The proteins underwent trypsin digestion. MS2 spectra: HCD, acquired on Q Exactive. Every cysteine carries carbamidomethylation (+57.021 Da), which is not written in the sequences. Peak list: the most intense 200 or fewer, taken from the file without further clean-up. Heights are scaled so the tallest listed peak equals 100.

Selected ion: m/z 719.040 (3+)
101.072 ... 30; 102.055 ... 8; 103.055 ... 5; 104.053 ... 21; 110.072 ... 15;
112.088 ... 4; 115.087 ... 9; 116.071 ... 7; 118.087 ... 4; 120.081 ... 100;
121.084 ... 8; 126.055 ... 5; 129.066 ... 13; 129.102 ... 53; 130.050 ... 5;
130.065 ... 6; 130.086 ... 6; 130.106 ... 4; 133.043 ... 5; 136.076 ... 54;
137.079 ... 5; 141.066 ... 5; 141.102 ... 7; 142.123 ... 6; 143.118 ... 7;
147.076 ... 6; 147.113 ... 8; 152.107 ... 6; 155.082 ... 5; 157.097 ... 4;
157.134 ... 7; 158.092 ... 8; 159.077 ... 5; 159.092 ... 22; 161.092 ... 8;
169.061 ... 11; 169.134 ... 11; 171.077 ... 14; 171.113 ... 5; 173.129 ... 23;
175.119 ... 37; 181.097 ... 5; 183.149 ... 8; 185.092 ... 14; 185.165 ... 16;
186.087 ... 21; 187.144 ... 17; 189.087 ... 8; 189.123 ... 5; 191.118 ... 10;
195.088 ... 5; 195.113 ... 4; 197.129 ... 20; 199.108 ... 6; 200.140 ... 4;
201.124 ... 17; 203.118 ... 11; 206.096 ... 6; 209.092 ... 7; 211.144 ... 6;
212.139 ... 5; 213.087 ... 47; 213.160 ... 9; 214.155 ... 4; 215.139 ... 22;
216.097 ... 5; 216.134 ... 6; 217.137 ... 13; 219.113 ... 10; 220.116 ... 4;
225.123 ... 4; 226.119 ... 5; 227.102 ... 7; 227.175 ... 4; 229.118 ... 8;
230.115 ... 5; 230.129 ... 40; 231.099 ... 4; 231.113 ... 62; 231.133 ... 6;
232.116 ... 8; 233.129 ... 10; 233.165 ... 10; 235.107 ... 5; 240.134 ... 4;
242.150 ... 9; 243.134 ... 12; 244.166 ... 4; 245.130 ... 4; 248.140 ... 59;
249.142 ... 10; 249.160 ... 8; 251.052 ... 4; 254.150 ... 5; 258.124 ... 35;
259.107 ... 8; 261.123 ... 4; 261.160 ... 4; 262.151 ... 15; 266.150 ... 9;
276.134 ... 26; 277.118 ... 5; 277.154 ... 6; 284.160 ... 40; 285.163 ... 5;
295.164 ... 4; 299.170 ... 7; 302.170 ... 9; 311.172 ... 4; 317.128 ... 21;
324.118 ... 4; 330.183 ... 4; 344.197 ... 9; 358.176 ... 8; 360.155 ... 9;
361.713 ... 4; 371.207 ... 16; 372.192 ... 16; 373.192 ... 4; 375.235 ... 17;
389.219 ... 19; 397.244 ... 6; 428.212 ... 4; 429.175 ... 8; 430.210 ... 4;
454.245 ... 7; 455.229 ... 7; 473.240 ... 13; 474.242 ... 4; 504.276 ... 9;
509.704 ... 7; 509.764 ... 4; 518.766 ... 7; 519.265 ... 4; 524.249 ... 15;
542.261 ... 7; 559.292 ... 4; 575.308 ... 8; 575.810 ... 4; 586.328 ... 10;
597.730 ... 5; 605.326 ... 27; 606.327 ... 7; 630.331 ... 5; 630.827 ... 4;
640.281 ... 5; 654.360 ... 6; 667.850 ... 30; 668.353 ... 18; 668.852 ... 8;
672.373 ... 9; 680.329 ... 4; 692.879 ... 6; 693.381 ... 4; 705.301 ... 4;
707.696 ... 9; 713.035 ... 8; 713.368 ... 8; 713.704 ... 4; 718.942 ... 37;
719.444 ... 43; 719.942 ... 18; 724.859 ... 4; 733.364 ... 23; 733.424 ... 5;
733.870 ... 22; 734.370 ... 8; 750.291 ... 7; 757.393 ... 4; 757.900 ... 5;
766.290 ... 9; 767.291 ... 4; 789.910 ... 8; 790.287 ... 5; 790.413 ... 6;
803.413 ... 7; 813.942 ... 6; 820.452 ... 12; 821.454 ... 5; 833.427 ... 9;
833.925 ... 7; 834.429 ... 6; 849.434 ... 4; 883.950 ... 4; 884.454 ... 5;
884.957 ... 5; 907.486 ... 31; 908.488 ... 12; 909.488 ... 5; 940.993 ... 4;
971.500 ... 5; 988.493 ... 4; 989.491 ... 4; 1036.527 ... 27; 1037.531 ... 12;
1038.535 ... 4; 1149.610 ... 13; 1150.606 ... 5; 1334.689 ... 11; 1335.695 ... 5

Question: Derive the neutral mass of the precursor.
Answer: The value is 2154.098 Da, the product of (m/z − 1.00728) and 3.

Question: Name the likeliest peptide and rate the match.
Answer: QFLTSLMGQLESSKTELSR
Match probability: 0.99

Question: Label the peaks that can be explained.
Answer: a1+ = 101.072; Imm-E = 102.055; Imm-M = 104.053; Imm-R-NH3 = 112.088; Imm-F = 120.081; Imm-F M+1 = 121.084; y1-NH3+ = 158.092; int. TS-CO = 161.092; int. TS-H2O = 171.077; int. SL-CO = 173.129; y1+ = 175.119; int. GQ = 186.087; int. LT-CO = 187.144; int. TS = 189.087; int. LT-H2O = 197.129; int. SL = 201.124; int. TE-H2O = 213.087; int. QL-CO = 214.155; int. LT = 215.139; int. SK = 216.134; int. LM-CO = 217.137; int. LE-H2O = 225.123; int. TE = 231.099; int. FL-CO = 233.165; int. QL = 242.150; int. LE = 243.134; int. LM = 245.130; a2+ = 248.140; a2+ M+1 = 249.142; b2-H2O+ = 258.124; b2-NH3+ = 259.107; int. FL = 261.160; y2+ = 262.151; b2+ = 276.134; int. LTS-H2O = 284.160; int. LTS-H2O M+1 = 285.163; int. GQL = 299.170; int. LTS = 302.170; int. MGQ = 317.128; b3-H2O+ = 371.207; b3-NH3+ = 372.192; b3-NH3+ M+1 = 373.192; y3+ = 375.235; b3+ = 389.219; int. GQLE = 428.212; int. LMGQ = 430.210; y8++ = 454.245; b4-NH3+ = 473.240; b4-NH3+ M+1 = 474.242; y4+ = 504.276; y9-H2O++ = 509.764; y9++ = 518.766; y9++ M+1 = 519.265; b5-H2O+ = 559.292; y10++ = 575.308; y10++ M+1 = 575.810; y5+ = 605.326; y5+ M+1 = 606.327; y11-H2O++ = 630.331; y12++ = 667.850; y12++ M+1 = 668.353; y12++ M+2 = 668.852; b6-H2O+ = 672.373; prec-H2O+++ = 713.035; prec-H2O+++ M+1 = 713.368; prec-H2O+++ M+2 = 713.704; y13-NH3++ = 724.859; y13++ = 733.364; y6+ = 733.424; y13++ M+1 = 733.870; y13++ M+2 = 734.370; y14++ = 789.910; y14++ M+1 = 790.413; b7-H2O+ = 803.413; y7+ = 820.452; y7+ M+1 = 821.454; y15++ = 833.427; y15++ M+1 = 833.925; y15++ M+2 = 834.429; y16++ = 883.950; y16++ M+1 = 884.454; y16++ M+2 = 884.957; y8+ = 907.486; y8+ M+1 = 908.488; y8+ M+2 = 909.488; b9-H2O+ = 988.493; b9-H2O+ M+1 = 989.491; y9+ = 1036.527; y9+ M+1 = 1037.531; y9+ M+2 = 1038.535; y10+ = 1149.610; y10+ M+1 = 1150.606; y12+ = 1334.689; y12+ M+1 = 1335.695

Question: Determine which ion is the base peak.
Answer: Ion: Imm-F. m/z: 120.081. Corresponds to the immonium ion of phenylalanine.

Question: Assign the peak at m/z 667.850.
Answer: The annotation at m/z 667.850 is y12++, which stands for the last 12 residues (GQLESSKTELSR), charge 2+.

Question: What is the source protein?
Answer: Vta1/callose synthase N-terminal domain-containing protein (BOX15_Mlig013022g2, A0A267FSP7), residues 53 to 71 (other genes whose proteins hold it: 2).

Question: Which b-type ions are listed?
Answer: b2 and b3.